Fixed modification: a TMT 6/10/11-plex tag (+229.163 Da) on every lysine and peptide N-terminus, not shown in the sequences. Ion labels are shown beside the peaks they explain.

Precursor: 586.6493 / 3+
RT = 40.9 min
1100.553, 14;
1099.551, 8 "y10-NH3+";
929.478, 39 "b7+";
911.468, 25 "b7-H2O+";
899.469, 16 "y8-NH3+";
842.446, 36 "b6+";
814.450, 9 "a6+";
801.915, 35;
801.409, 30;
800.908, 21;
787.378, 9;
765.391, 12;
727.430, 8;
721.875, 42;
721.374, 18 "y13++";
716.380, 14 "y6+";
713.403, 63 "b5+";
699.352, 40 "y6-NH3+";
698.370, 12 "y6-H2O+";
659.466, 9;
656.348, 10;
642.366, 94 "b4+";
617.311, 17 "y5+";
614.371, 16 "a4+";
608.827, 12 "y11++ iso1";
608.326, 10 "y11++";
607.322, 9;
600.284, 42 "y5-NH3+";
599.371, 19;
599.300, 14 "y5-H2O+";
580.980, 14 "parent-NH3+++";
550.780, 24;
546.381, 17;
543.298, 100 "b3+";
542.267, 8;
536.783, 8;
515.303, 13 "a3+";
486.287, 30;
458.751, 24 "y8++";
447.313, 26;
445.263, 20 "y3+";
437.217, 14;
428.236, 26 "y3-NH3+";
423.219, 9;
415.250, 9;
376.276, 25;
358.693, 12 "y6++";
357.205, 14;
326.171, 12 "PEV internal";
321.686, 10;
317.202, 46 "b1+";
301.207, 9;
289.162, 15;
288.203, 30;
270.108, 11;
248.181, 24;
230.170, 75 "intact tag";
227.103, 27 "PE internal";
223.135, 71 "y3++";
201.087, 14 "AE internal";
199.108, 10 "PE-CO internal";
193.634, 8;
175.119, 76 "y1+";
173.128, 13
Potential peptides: {"SPEVAESIVGDNRR": "almost certain, 99%"}
PTMs: only the fixed ones
Monoisotopic mass: 1756.9271 Da
Backbone bonds with an ion: 10 of 13
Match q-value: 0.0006
Protein's organism: Drosophila melanogaster
Stretches of unproven order: P2-E3, G10-D11, N12-R13

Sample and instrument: Species sampled: Drosophila melanogaster. Conditions of this sample: run type: fraction series; strain: w1118; material: thorax (skeletal muscle), male; mixed conditions: age 1 week and 8 weeks; fraction: 7. Protease used: trypsin. Data were collected with HCD fragmentation on Orbitrap Fusion.